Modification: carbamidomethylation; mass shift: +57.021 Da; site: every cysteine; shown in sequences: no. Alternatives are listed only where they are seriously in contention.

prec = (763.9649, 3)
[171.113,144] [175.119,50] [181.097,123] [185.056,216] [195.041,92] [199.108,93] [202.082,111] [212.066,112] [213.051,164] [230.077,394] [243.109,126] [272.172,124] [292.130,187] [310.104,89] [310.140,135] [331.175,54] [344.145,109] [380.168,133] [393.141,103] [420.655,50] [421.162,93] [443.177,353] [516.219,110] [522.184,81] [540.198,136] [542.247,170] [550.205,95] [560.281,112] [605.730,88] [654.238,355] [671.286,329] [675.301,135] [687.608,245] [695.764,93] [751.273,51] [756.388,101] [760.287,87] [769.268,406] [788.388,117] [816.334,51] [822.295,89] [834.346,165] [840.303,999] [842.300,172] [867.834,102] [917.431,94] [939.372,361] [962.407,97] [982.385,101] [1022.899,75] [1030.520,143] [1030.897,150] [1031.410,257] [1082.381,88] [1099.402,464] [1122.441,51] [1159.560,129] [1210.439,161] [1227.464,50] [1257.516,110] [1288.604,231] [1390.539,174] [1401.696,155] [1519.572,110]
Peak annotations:
  171.113 int(VA)
  181.097 int(PT-H2O)
  199.108 int(PT)
  202.082 a2
  212.066 b2-H2O
  213.051 b2-NH3
  230.077 b2
  243.109 y2
  292.130 int(YQ)
  310.104 b3-NH3
  344.145 int(EDV)
  380.168 y3
  420.655 y7^2+
  443.177 int(PTED)
  522.184 y4-H2O
  540.198 y4
  542.247 int(PTEDV)
  550.205 y9^2+
  654.238 y5
  671.286 int(PTEDVE)
  687.608 y17^3+
  695.764 y11^2+
  760.287 y12^2+
  769.268 y6
  822.295 y7-H2O
  840.303 y7
  939.372 y8
  982.385 y16^2+
  1030.897 y17^2+
  1082.381 y9-NH3
  1099.402 y9
  1210.439 y10-NH3
  1227.464 y10
  1390.539 y11
  1519.572 y12
Matches:
  DNPTEDVEYQCVADNCHSH, very high, 99%
Formula: C91H132N28O38S2; Monoisotopic mass: 2288.8699 Da; Precursor error: +1.3 ppm; Explained intensity: 67%; Cleavages seen: 13 of 18; Protein match: Platelet endothelial cell adhesion molecule (PECAM1, P16284); Residues: 466-484; Protein's organism: Homo sapiens; Neutral mass: 2288.873 Da

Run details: The specimen is from Homo sapiens. Experimental condition: material: peripheral blood mononuclear cell nuclear extract; treatment: none (nuclear proteome); extract: nuclear extract, FASP digest; method: label-free, SAX fractionation; fraction: SAX pH 4. Method used for fragmentation: HCD.